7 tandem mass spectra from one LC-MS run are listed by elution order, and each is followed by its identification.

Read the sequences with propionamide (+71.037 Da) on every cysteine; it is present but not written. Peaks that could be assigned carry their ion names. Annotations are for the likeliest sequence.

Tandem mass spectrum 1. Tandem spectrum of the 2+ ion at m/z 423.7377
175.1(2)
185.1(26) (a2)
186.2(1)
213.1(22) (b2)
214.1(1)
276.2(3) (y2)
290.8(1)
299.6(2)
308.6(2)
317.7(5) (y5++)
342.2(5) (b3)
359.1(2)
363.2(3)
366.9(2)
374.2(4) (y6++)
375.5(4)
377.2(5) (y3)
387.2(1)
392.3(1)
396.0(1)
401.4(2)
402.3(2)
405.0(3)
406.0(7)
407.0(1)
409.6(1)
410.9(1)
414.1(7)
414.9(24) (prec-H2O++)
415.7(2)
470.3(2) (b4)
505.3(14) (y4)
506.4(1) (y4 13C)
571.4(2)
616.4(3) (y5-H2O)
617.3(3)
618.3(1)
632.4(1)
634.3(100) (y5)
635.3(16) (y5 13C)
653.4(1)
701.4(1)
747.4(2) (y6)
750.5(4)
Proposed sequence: VIEQTTR
How sure: confident
Runners-up: none close
Mods: none
Share of listed intensity explained: 78%
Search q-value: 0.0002

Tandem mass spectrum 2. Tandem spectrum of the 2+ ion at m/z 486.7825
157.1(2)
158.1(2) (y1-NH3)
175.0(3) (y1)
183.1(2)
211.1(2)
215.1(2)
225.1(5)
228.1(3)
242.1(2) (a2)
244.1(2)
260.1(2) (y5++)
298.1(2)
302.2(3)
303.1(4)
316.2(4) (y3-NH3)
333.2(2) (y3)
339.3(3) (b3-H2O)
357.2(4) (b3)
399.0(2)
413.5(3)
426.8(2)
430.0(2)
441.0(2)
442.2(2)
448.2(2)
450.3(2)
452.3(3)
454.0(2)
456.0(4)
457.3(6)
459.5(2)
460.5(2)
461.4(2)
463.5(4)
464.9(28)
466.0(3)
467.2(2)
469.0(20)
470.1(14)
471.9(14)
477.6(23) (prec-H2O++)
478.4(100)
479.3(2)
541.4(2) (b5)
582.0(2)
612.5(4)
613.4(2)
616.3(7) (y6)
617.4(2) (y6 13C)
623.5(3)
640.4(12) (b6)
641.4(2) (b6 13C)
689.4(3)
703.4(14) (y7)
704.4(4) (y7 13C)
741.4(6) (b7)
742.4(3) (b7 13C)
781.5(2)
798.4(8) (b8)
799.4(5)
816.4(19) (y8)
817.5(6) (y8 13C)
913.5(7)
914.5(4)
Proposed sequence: RISPSVTGR
How sure: confident
Runners-up: none close
Mods: none
Share of listed intensity explained: 32%
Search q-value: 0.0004

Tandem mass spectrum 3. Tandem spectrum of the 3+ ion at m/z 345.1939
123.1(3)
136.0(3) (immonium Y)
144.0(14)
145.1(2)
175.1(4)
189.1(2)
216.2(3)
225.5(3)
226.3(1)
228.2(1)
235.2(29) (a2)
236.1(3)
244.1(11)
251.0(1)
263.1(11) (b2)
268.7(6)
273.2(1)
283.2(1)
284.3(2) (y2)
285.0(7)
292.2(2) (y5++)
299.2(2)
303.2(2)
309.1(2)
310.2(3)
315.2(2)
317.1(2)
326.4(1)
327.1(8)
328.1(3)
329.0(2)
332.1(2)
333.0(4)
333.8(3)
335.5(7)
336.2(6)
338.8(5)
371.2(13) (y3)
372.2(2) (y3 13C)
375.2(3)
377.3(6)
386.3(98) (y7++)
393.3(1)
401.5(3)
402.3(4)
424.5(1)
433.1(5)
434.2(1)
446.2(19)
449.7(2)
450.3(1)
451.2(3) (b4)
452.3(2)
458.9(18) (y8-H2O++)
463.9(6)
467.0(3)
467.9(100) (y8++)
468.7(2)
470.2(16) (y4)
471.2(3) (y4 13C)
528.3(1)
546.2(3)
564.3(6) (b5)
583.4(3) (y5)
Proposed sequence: VYSTIVSHK
How sure: confident
Runners-up: none close
Mods: none
Share of listed intensity explained: 63%
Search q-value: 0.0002

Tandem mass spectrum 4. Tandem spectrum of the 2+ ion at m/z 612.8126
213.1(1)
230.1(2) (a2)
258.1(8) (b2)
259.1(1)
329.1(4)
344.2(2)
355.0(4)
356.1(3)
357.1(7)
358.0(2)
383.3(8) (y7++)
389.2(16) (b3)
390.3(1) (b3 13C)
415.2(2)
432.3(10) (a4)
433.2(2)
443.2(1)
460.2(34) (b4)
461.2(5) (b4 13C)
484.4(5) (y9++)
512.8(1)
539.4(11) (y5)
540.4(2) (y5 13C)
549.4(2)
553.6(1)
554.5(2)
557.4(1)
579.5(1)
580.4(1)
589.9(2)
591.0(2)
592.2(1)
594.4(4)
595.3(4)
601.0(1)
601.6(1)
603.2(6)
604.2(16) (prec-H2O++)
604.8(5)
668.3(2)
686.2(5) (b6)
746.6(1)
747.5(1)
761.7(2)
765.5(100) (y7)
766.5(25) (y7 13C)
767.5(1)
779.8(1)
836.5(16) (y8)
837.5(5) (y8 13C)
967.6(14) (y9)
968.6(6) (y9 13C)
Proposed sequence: WAMAPEPPGIR
How sure: confident
Runners-up: none close
Mods: none
Share of listed intensity explained: 80%
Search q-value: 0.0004

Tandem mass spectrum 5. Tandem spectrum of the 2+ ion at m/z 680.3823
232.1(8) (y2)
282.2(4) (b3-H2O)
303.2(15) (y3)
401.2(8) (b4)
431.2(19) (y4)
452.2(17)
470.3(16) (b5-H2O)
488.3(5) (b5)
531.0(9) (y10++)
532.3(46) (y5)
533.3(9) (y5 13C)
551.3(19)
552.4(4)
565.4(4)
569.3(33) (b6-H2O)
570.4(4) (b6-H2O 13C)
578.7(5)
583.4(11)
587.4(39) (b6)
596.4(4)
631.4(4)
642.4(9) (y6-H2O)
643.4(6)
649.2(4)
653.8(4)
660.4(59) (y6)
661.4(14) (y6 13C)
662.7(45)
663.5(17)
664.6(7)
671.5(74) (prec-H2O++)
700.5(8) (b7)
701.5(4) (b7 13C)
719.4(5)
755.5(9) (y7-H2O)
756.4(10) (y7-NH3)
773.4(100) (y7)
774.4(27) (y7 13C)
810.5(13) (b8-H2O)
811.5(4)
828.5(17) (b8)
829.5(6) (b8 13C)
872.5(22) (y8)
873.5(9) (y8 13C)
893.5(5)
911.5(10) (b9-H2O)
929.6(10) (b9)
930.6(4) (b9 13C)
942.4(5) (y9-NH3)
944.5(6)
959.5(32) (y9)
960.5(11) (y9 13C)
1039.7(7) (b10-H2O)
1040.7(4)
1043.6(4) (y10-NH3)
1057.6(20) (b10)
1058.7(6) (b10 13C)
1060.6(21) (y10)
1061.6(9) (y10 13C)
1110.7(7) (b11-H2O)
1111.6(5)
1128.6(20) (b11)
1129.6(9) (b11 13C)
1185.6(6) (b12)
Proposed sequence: VSITSVLQTQAGR
How sure: confident
Runners-up: none close
Mods: none
Share of listed intensity explained: 81%
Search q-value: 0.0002

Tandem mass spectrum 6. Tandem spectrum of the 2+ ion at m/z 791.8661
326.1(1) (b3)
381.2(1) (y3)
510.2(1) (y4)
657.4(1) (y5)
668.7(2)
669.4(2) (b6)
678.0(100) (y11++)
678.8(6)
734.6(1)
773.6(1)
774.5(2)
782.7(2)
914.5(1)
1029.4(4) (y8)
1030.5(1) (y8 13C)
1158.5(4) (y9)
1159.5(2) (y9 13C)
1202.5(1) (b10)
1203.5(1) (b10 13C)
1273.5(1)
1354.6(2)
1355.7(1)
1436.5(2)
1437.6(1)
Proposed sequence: DLPVEDEQFEAYK
How sure: confident
Runners-up: none close
Mods: none
Share of listed intensity explained: 85%
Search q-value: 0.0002

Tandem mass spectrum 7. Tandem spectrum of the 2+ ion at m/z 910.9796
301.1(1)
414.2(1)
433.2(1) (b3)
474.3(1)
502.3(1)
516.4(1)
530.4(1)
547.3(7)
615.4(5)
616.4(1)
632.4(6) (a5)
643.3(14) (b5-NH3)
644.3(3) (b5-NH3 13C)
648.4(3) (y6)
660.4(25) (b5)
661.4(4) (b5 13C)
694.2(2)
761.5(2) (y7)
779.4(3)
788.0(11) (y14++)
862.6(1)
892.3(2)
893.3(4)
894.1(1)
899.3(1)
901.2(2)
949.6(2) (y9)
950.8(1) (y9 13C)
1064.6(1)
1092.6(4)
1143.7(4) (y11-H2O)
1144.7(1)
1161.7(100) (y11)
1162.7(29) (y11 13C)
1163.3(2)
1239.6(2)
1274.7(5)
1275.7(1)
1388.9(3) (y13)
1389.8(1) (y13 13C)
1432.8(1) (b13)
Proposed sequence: FVWNIPDSTLTGTTLR
How sure: confident
Runners-up: none close
Mods: none
Share of listed intensity explained: 80%
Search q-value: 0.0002

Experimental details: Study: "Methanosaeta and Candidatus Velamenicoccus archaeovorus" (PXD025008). Recorded for this sample: run type: fraction series; organism: Methanosaeta and Candidatus Velamenicoccus archaeovorus (enrichment culture); material: cells; medium: methanogenic medium with limonene as carbon source; extract: 10 000 S pellet (10kS cells); fraction: gel slice 02. The digest was prepared with trypsin. Precursors were fragmented using CID; instrument: LTQ Orbitrap Velos. Fragment masses are of low resolution, good to about 0.5 m/z.